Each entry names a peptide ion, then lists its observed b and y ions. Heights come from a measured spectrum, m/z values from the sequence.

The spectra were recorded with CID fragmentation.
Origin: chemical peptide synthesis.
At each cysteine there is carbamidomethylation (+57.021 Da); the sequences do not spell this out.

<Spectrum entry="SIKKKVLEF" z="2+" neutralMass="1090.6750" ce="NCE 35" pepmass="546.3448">
<masses>166.086 201.123 229.160 293.208 295.129 318.192 329.218 342.742 382.239 399.284 408.213 446.287 457.313 463.805 502.829 507.281 585.408 635.376 684.477 763.471 797.561 891.566 926.603</masses>
<heights>3 4 1 1 4 1 2 1 1 8 3 69 4 100 6 2 4 14 10 30 21 24 6</heights>
<ann>"y1+" "b2+" "b4++" "b5++" "y2+" "y5++" "b3+" "b6++" "y6++" "b7++" "y3+" "y7++" "b4+" "b8++" "y8++" "y4+" "b5+" "y5+" "b6+" "y6+" "b7+" "y7+" "b8+"</ann>
</Spectrum>

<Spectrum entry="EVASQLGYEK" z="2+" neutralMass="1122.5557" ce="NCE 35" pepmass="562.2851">
<masses>229.118 276.155 300.155 369.195 387.187 412.711 439.219 448.230 496.240 515.246 609.324 628.330 685.352 737.383 824.415 848.415 895.452 977.457 994.520</masses>
<heights>10 19 3 27 1 14 30 44 100 5 70 7 4 39 46 3 51 4 1</heights>
<ann>"b2+" "y2+" "b3+" "y6++" "b4+" "y7++" "y3+" "y8++" "y4+" "b5+" "y5+" "b6+" "b7+" "y6+" "y7+" "b8+" "y8+" "b9+" "y9+"</ann>
</Spectrum>

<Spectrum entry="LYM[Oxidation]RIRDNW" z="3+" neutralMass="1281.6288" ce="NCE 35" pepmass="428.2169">
<masses>205.097 277.155 290.649 295.638 319.140 347.191 352.180 430.230 434.167 482.755 503.748 539.777 580.291 585.280 590.268 693.375 703.352 849.476 859.453 964.503</masses>
<heights>7 6 1 1 2 1 1 1 1 14 85 58 1 100 1 1 1 1 1 1</heights>
<ann>"y1+" "b2+" "b4++" "y4++" "y2+" "b5++" "y5++" "y6++" "y3+" "b7++" "y7++" "b8++" "b4+" "y8++" "y4+" "b5+" "y5+" "b6+" "y6+" "b7+"</ann>
</Spectrum>

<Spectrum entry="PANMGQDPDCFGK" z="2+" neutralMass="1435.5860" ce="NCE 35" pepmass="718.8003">
<masses>204.134 283.140 351.203 414.181 471.202 511.233 512.214 577.734 599.261 626.260 634.755 670.274 714.288 723.313 811.340 838.340 926.367 966.399 1023.420 1086.398 1154.460 1233.466 1268.503 1290.488 1339.541</masses>
<heights>2 29 10 13 6 53 6 6 20 7 11 5 1 29 1 44 29 12 100 5 28 11 24 5 5</heights>
<ann>"y2+" "b3+" "y3+" "b4+" "b5+" "y4+" "y9++" "y10++" "b6+" "y5+" "y11++" "y12++" "b7+" "y6+" "b8+" "y7+" "b9+" "y8+" "y9+" "b10+" "y10+" "b11+" "y11+" "b12+" "y12+"</ann>
</Spectrum>

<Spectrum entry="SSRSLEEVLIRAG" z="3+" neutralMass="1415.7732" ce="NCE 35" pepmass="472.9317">
<masses>147.076 166.090 175.071 208.634 265.176 266.148 303.178 314.711 330.669 379.232 395.190 416.262 418.204 444.725 500.295 501.267 529.346 531.289 543.811 557.809 621.862 628.414 635.859 660.331 665.378 671.378 757.457 789.374 886.499 888.442 1001.526</masses>
<heights>2 1 1 1 15 1 18 10 6 4 15 100 3 66 1 47 73 5 1 13 2 10 37 9 1 5 4 17 1 17 1</heights>
<ann>"y2+" "b3++" "b2+" "y4++" "y5++" "b5++" "y3+" "y6++" "b6++" "y7++" "b7++" "y4+" "b4+" "b8++" "y9++" "b9++" "y5+" "b5+" "y10++" "b10++" "y11++" "y6+" "b11++" "b6+" "y12++" "b12++" "y7+" "b7+" "y8+" "b8+" "b9+"</ann>
</Spectrum>

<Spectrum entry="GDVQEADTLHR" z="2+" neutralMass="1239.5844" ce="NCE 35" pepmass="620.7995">
<masses>175.119 272.124 312.178 321.172 400.183 421.212 425.262 485.241 526.310 529.225 534.775 592.289 600.262 641.337 712.374 715.289 816.337 841.416 929.421 969.475 1066.480 1068.543</masses>
<heights>2 8 21 1 5 1 12 19 47 18 100 5 10 41 73 15 4 78 9 17 27 1</heights>
<ann>"y1+" "b3+" "y2+" "y5++" "b4+" "y7++" "y3+" "y8++" "y4+" "b5+" "y9++" "y10++" "b6+" "y5+" "y6+" "b7+" "b8+" "y7+" "b9+" "y8+" "b10+" "y9+"</ann>
</Spectrum>

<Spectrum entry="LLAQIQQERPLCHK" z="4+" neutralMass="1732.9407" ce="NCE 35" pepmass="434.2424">
<masses>147.113 186.434 222.605 227.175 279.147 284.172 298.213 327.673 356.519 399.205 405.724 426.271 436.900 444.202 479.586 529.952 534.274 539.355 557.286 598.304 645.880 654.846 667.414 718.875 725.895 754.394 794.425 795.472 810.440 810.936 924.515 939.483 1177.669</masses>
<heights>1 1 1 30 4 1 5 1 7 16 4 29 1 1 8 3 100 18 3 41 1 34 3 3 1 1 1 1 1 1 1 1 1</heights>
<ann>"y1+" "y4+++" "y3++" "b2+" "y4++" "y2+" "b3+" "y5++" "y8+++" "y9+++" "y6++" "b4+" "y10+++" "y3+" "y11+++" "b13+++" "y8++" "b5+" "y4+" "y9++" "b11++" "y10++" "b6+" "y11++" "b12++" "y12++" "b13++" "b7+" "y6+" "y13++" "b8+" "y7+" "b10+"</ann>
</Spectrum>